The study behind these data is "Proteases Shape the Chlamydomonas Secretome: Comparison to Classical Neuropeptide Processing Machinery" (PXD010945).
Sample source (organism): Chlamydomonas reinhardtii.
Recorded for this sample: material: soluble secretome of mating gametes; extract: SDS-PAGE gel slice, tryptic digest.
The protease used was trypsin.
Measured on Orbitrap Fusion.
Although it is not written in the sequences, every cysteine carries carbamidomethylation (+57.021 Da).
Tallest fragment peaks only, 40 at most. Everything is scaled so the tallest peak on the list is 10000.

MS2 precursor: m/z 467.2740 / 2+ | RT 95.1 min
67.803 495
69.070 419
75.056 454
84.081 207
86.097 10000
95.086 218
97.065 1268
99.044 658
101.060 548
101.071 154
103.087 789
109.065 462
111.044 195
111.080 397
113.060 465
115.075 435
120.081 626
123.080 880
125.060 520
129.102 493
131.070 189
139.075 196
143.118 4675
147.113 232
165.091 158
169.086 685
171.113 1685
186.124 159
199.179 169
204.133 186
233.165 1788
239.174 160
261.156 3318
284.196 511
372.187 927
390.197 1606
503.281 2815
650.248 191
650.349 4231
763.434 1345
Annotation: 147.113 y1 +K, 204.133 y2 +G, 261.156 y3 +G, 390.197 y4 +E, 503.281 y5 +L, 650.349 y6 +F, 763.434 y7 +I, 171.113 b2 +GL, 284.196 b3 +I, 129.102 y1-H2O, 186.124 y2-H2O, 372.187 y4-H2O, 143.118 a2, 84.081 immonium K-NH3, 86.097 immonium L/I, 120.081 immonium F
Top hit: GLIFLEGGK (confidence 0.99)
Modifications: none
Error: +0.4 ppm
Cleavages seen: 7 of 8
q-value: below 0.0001
Source protein: Xaa-Pro dipeptidase (CHLRE_07g342920v5, A0A2K3DKJ4)
Taxon: Chlamydomonas reinhardtii
Precursor neutral mass: 932.533 Da